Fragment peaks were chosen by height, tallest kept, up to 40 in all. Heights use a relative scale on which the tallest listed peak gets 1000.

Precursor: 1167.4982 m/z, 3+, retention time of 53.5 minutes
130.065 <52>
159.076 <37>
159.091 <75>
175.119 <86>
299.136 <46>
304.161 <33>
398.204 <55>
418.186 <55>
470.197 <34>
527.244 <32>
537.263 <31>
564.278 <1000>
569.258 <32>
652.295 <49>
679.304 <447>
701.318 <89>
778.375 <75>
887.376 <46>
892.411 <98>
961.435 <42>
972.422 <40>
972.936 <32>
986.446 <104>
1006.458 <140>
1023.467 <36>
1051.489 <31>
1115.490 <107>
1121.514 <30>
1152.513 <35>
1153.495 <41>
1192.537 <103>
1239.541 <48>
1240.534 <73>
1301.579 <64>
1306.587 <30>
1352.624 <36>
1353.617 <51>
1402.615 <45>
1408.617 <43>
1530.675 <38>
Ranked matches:
1. M[Oxidation]RNPWGEVEWTGAWSDSSSEWNNVDPYER | 99%
Chemical formula: C153H210N42O52S; Theoretical neutral mass: 3499.4800 Da; Share of listed intensity explained: 78%; Cleavages seen: 17 of 28; Measured neutral mass: 3499.473 Da
Ion assignments: y(4) (564.278); y(5) (679.304); y(8) (1006.458); b(9) (1115.490); b(8) (986.446); y(9) (1192.537); y(7) (892.411); b(5) (701.318); y(1) (175.119); y(6) (778.375); W immonium (159.091); b(10) (1301.579); b(3) (418.186); y(10)-H2O^2+ (652.295); b(7) (887.376); b(11) (1402.615); y(11) (1408.617); b(13) (1530.675); int TG (159.076); y(2) (304.161); b(9)-CH4SO (1051.489)

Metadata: organism=Homo sapiens. Digestion of the proteins employed trypsin. The peptide ions were fragmented by HCD.